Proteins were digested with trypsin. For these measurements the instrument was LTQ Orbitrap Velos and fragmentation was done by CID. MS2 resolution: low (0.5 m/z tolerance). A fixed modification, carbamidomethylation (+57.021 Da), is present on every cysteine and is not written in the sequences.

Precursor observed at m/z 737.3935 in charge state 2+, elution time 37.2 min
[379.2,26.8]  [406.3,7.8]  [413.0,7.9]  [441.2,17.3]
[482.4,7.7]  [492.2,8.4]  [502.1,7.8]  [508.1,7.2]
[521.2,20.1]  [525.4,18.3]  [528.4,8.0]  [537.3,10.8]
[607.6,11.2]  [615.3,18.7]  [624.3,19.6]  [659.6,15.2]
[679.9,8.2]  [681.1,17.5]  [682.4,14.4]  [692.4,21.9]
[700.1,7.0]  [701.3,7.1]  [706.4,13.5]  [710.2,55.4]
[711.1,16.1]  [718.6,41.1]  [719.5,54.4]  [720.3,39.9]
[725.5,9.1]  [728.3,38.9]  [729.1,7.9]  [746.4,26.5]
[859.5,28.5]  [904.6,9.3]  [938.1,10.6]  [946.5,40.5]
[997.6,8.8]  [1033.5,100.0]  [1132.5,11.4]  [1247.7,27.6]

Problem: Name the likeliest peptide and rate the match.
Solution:
- ILDVSSLPQDTTGK - 0.99

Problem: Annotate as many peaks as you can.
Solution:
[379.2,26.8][unassigned]  [406.3,7.8][y4]  [413.0,7.9][a4]  [441.2,17.3][b4]
[482.4,7.7][unassigned]  [492.2,8.4][unassigned]  [502.1,7.8][unassigned]  [508.1,7.2][y10-H2O 2+]
[521.2,20.1][y5]  [525.4,18.3][unassigned]  [528.4,8.0][b5]  [537.3,10.8][unassigned]
[607.6,11.2][unassigned]  [615.3,18.7][b6]  [624.3,19.6][y12 2+]  [659.6,15.2][unassigned]
[679.9,8.2][unassigned]  [681.1,17.5][y13 2+]  [682.4,14.4][unassigned]  [692.4,21.9][unassigned]
[700.1,7.0][unassigned]  [701.3,7.1][unassigned]  [706.4,13.5][unassigned]  [710.2,55.4][unassigned]
[711.1,16.1][unassigned]  [718.6,41.1][unassigned]  [719.5,54.4][unassigned]  [720.3,39.9][unassigned]
[725.5,9.1][unassigned]  [728.3,38.9][unassigned]  [729.1,7.9][unassigned]  [746.4,26.5][y7]
[859.5,28.5][y8]  [904.6,9.3][unassigned]  [938.1,10.6][unassigned]  [946.5,40.5][y9]
[997.6,8.8][unassigned]  [1033.5,100.0][y10]  [1132.5,11.4][y11]  [1247.7,27.6][y12]

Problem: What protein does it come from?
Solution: Regulatory P domain-containing protein (BN1723_002816, A0A0G4LI31), residues 636 to 649; the same sequence is also encoded elsewhere (other genes: 1).